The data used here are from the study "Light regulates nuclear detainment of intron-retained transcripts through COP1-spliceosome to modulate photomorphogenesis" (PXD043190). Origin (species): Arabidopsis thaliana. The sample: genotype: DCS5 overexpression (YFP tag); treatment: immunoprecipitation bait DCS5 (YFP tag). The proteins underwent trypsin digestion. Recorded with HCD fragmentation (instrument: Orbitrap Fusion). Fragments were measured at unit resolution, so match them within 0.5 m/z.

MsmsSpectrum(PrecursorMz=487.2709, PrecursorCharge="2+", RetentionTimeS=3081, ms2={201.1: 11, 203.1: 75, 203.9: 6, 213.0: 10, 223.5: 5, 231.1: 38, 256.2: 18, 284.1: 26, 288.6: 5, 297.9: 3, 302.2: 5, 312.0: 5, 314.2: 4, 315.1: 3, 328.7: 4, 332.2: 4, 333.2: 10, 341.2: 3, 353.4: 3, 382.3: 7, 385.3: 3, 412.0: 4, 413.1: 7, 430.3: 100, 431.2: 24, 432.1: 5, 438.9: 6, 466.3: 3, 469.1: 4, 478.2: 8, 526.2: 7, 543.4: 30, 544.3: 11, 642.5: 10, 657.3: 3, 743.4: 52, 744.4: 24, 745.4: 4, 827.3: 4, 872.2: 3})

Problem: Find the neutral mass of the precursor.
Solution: The value is 972.527 Da, the product of (m/z − 1.00728) and 2.

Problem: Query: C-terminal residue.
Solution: The residue is lysine (K).

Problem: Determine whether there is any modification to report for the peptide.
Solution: No, none to report.

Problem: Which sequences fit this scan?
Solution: TETVLPWK
Certainty: 99%

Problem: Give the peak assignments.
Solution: 203.1 is a2, 213.0 is b2-H2O, 231.1 is b2, 314.2 is b3-H2O, 332.2 is b3, 333.2 is y2, 430.3 is y3, 431.2 is b4, 432.1 is b4 isotope, 543.4 is y4, 544.3 is b5, 642.5 is y5, 743.4 is y6, 744.4 is y6 isotope, 827.3 is b7